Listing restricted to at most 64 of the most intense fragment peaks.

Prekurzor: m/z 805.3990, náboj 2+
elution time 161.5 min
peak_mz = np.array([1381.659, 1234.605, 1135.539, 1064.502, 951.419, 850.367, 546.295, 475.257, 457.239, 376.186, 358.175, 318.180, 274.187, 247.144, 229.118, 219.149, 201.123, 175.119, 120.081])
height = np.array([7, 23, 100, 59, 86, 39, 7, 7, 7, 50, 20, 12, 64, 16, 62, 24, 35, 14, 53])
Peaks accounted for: 175.119: y1 +R | 274.187: y2 +V | 850.367: y7 | 951.419: y8 +T | 1064.502: y9 +L | 1135.539: y10 +A | 1234.605: y11 +V | 229.118: b2 +EV | 376.186: b3 +F | 475.257: b4 +V | 546.295: b5 +A | 358.175: b3-H2O | 457.239: b4-H2O | 201.123: a2 | 219.149: int(VF-CO) | 247.144: int(VF) | 318.180: int(FVA) | 120.081: imm. F
Proposed peptide: EVFVALTSNEMDVR
Probability correct: 0.99
Chemical formula: C69H112N18O24S | Error: +1.0 ppm | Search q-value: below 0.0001 | Source protein: DNA helicase-related protein (PP_3691, Q88GN0)

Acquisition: Sample origin: Pseudomonas putida KT2440. The sample: strain: PaW85 (KT2440 isogenic); material: whole cells; genotype: rluA deletion; medium: M9 glucose + casamino acids; time: mid-log phase. Digestion protease: trypsin. Spectrometer: LTQ Orbitrap XL.